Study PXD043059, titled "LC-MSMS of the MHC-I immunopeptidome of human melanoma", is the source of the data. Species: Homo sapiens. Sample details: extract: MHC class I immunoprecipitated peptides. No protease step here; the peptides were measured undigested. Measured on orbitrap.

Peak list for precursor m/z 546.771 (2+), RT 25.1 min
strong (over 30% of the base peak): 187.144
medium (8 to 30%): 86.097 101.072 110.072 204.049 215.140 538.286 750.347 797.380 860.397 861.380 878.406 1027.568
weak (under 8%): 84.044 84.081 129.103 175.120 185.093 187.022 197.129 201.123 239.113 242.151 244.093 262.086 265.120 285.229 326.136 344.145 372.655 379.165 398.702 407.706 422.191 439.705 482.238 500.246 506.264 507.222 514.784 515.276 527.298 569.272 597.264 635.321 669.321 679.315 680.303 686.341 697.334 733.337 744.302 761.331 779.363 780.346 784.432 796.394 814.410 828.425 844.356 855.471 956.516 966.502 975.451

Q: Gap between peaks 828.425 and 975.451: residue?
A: The difference is 147.026, which corresponds to methionine (M) with oxidation, residue mass 147.035.

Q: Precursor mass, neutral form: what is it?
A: It comes to 1091.527 Da, via (m/z − 1.00728) × 2.

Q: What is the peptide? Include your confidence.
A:
  TLQDKQNM(ox)V, probability 0.99

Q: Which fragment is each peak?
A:
- y_2+, 265.12
- y_3+, 379.17
- y_4+, 507.22
- y_5+, 635.32
- y_6+, 750.35
- y_7+, 878.41
- y_7++, 439.71
- b_2+, 215.14
- b_7+, 828.43
- b_8+, 975.45
- y_2-CH4SO+, 201.12
- y_7-CH4SO+, 814.41
- y_7-H2O+, 860.40
- y_7-NH3+, 861.38
- y_7-CH4SO++, 407.71
- b_2-H2O+, 197.13
- a_2+, 187.14
- int LQ, 242.15
- int QD, 244.09
- int NM(ox), 262.09
- int QDKQ, 500.25
- immonium Q-NH3, 84.04
- immonium K-NH3, 84.08
- immonium L/I, 86.10
- immonium Q, 101.07